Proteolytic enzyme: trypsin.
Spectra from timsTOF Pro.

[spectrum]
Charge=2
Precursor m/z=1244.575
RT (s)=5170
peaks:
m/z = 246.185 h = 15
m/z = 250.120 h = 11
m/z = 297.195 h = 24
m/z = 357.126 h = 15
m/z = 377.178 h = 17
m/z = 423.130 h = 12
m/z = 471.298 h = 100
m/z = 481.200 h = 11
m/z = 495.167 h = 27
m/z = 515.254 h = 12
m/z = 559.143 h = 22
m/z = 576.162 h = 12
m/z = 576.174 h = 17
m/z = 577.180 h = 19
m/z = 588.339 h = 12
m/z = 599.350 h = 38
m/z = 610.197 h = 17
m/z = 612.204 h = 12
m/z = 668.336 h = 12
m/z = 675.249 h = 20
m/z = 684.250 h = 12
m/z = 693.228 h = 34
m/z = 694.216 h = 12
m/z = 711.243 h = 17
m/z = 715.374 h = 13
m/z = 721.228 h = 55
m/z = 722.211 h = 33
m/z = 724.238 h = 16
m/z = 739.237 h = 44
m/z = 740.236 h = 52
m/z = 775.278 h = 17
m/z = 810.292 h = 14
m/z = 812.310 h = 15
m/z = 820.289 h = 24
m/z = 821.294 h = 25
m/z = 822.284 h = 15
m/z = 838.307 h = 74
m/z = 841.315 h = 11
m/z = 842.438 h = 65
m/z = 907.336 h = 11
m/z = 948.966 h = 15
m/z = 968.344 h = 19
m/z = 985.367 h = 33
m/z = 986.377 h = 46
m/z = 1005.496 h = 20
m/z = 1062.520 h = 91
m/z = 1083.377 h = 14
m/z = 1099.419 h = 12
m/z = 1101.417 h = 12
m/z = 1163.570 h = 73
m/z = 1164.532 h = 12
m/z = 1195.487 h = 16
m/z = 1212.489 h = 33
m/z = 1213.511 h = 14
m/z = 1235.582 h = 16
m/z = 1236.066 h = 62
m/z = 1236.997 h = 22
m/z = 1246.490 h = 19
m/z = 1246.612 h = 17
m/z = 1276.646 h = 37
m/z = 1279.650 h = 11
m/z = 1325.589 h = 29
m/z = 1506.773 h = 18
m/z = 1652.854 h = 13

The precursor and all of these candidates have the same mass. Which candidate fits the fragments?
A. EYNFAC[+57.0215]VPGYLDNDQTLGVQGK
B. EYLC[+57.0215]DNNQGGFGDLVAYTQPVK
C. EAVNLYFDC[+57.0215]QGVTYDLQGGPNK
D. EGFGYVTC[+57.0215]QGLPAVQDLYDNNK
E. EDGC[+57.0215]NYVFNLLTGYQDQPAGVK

The peptide is EDGC[+57.0215]NYVFNLLTGYQDQPAGVK (E). A count of matched b and y ions gives 0 for A, 2 for B, 0 for C, 0 for D and 15 for E.

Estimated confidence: 0.99
Matched peaks:
  246.185 y2 +VK
  471.298 y5 +PAG
  599.350 y6 +Q
  842.438 y8 +QD
  1005.496 y9 +Y
  1062.520 y10 +G
  1163.570 y11 +T
  1276.646 y12 +L
  576.174 b5
  739.237 b6 +Y
  838.307 b7 +V
  985.367 b8 +F
  1099.419 b9 +N
  1212.489 b10 +L
  1325.589 b11 +L
  559.143 b5-17
  721.228 b6-18
  722.211 b6-17
  820.289 b7-18
  968.344 b8-17
  1195.487 b10-17
  711.243 a6
  1235.582 parent-18^2
  1236.066 parent-17^2
  495.167 GC[+57.0215]NY internal
  821.294 b7-18 13C